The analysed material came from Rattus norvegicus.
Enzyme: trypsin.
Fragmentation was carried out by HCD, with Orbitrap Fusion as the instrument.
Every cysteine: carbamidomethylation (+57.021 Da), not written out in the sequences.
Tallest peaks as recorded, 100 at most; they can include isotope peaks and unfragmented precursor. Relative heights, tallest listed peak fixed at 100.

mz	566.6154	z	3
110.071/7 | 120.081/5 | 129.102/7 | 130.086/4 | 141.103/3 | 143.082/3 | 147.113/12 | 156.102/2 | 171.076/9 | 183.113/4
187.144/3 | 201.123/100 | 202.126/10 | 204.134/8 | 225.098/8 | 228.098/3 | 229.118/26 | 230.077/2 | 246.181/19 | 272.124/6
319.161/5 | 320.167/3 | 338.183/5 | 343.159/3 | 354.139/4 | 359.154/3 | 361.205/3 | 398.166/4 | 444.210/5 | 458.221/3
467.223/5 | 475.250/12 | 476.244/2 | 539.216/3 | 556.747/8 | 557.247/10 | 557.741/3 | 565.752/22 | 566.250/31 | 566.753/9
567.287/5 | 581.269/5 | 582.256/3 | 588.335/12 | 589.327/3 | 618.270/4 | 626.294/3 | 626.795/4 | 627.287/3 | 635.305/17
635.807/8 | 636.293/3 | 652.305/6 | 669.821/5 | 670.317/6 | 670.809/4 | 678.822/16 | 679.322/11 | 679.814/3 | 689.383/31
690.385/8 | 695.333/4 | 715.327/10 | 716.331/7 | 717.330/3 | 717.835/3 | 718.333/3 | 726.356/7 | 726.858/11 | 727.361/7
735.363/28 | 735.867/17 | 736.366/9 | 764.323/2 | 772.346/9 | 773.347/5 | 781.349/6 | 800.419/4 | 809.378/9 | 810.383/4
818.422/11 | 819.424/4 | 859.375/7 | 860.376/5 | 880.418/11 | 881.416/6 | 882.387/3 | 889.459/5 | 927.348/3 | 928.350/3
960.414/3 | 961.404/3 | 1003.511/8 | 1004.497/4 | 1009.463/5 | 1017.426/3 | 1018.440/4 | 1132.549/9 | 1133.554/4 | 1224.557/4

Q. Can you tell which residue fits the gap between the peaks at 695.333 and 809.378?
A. The spacing comes out at 114.045. That corresponds to asparagine (N), residue mass 114.043.

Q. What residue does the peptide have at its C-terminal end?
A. That is lysine (K).

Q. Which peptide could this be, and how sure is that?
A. DLLSHENAETLNDVK 99%

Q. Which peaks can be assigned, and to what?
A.
110.07: Imm-H
129.10: y1-H2O
130.09: y1-NH3
147.11: y1
201.12: a2
202.13: a2 13C
225.10: internal SH
229.12: b2
230.08: internal ND
246.18: y2
338.18: internal LSH
343.16: internal LND
354.14: internal SHE
361.21: y3
444.21: internal TLND
458.22: y4-NH3
467.22: internal LSHE
475.25: y4
588.34: y5
626.29: y11-H2O 2+
626.80: y11-NH3 2+
635.31: y11 2+
635.81: y11 2+ 13C
669.82: y12-H2O 2+
670.32: y12-NH3 2+
678.82: y12 2+
679.32: y12 2+ 13C
689.38: y6
690.39: y6 13C
695.33: b6
717.84: b13-H2O 2+
718.33: b13-H2O 2+ 13C
726.36: y13-H2O 2+
726.86: y13-NH3 2+
727.36: y13-NH3 2+ 13C
735.36: y13 2+
735.87: y13 2+ 13C
736.37: y13 2+ 13C2
800.42: y7-H2O
809.38: b7
810.38: b7 13C
818.42: y7
819.42: y7 13C
880.42: b8
881.42: b8 13C
889.46: y8
1003.51: y9
1009.46: b9
1132.55: y10
1133.55: y10 13C